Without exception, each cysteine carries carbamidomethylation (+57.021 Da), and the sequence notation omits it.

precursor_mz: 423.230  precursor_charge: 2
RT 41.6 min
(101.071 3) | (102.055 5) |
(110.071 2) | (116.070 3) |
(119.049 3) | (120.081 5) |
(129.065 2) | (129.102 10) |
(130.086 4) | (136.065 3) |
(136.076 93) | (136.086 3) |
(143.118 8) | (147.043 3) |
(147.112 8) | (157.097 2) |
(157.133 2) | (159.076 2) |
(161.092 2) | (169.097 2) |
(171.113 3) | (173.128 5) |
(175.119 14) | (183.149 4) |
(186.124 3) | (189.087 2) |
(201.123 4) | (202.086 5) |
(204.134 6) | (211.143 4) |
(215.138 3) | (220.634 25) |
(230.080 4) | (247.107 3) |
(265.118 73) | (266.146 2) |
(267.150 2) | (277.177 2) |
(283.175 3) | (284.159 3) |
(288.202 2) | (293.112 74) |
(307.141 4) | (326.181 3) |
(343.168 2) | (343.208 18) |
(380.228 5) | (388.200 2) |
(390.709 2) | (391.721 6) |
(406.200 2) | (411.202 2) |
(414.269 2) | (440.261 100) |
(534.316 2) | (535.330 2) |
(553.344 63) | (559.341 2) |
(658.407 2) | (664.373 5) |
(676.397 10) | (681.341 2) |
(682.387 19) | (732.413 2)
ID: YELPPAR 0.99
Molecular formula: C39H60N10O11
Calculated mass: 844.4443 Da
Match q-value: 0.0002
Observed mass: 844.445 Da
Residues whose order the peaks leave open: P5-A6
Matched peaks:
175.119	y1
343.208	y3
440.261	y4
220.634	y4(2+)
553.344	y5
277.177	y5(2+)
682.387	y6
293.112	b2
406.200	b3
326.181	y3-NH3
664.373	y6-H2O
265.118	a2
169.097	int. PA
183.149	int. LP-CO
211.143	int. LP
102.055	imm. E
136.076	imm. Y

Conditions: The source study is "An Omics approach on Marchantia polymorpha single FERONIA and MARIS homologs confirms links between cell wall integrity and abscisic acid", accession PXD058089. The specimen is from Marchantia polymorpha. The sample: run type: fraction series; material: thallus with rhizoids; pooled conditions: Tak-1, Tak-2, Mpfer-1, Mpmri-1; extract: strong cation exchange fractionation; fraction: SCX fraction 6. Cleaved with trypsin. The measurements used Q Exactive Plus as the mass spectrometer and HCD for fragmentation.